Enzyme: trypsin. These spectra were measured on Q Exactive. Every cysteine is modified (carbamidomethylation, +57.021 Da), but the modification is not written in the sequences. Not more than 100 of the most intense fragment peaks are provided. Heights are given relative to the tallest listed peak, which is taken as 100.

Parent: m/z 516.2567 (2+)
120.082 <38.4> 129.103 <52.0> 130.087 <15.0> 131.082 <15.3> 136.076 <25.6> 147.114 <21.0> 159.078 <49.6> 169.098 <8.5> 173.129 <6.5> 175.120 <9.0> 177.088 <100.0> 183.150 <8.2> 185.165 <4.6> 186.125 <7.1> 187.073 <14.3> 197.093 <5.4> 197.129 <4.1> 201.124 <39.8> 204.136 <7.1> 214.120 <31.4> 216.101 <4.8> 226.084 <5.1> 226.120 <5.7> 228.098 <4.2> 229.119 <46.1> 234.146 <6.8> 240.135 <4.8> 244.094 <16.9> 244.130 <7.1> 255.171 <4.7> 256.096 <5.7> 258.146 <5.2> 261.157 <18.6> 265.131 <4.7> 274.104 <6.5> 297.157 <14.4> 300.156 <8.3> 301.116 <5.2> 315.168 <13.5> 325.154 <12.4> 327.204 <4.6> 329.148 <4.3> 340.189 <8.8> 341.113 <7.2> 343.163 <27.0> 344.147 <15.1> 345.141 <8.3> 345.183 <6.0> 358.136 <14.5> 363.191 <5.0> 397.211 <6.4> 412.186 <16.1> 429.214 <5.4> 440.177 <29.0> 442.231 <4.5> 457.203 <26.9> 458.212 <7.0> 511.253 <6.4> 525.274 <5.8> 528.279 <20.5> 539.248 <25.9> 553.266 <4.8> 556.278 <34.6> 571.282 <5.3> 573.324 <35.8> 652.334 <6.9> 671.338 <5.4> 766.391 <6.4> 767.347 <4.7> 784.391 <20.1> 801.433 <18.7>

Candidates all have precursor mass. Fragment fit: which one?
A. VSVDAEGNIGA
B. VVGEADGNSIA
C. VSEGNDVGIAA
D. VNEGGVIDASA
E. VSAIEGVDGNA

Answer: D (VNEGGVIDASA). Matched b and y ions per candidate: 0 for A, 1 for B, 0 for C, 6 for D and 1 for E.

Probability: 98%
What each peak is: 159.078 = y2-18, 177.088 = y2, 186.125 = a2, 197.093 = b2-17, 214.120 = b2, 226.084 = internal-EGG-18, 244.094 = internal-EGG, 256.096 = internal-DAS-18, 274.104 = internal-DAS, 300.156 = internal-IDA, 301.116 = internal-NEG, 315.168 = a3, 325.154 = b3-18, 327.204 = internal-GGVI, 343.163 = b3, 345.141 = y4-18, 358.136 = internal-NEGG, 429.214 = a5, 440.177 = b5-17, 457.203 = b5, 528.279 = a6, 539.248 = b6-17, 556.278 = b6, 652.334 = b7-17, 671.338 = y8-18, 784.391 = b8